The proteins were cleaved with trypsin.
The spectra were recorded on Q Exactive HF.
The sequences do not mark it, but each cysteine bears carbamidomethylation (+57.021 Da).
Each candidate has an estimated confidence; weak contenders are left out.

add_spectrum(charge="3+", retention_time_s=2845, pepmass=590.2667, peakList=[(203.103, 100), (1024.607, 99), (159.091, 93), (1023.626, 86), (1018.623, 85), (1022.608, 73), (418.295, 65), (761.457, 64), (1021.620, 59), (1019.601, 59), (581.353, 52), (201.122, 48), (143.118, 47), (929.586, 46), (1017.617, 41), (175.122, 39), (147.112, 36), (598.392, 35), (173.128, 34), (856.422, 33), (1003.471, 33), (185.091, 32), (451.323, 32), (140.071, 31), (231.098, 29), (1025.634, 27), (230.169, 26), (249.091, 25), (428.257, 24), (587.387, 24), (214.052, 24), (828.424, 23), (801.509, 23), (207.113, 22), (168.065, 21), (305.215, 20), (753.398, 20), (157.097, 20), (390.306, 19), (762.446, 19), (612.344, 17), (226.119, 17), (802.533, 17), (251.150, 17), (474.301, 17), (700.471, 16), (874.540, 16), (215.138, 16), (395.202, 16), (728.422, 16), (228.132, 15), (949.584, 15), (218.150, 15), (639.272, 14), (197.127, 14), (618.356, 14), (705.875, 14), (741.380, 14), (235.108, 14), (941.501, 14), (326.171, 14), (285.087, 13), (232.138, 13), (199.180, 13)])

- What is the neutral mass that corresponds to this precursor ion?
  Multiplying (m/z − 1.00728) by 3 gives a neutral mass of 1767.778 Da.

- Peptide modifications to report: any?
  No, none to report.

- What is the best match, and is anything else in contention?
  #1 TEWDSFFDESGHLAK, probability 99%

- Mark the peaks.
  y1 (147.112), immonium W (159.091), y2-NH3 (201.122), a2 (203.103), y2 (218.150), b2 (231.098), int(SGHL) (395.202), y6 (612.344), y7 (741.380), y8 (856.422), y9 (1003.471)

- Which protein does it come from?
  TBC1 domain family member 21 (TBC1D21, Q8IYX1), residues 30 to 44.

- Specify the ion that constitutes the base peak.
  The peak at m/z 203.103 is a2: the first 2 residues (TE), charge 1+, minus CO.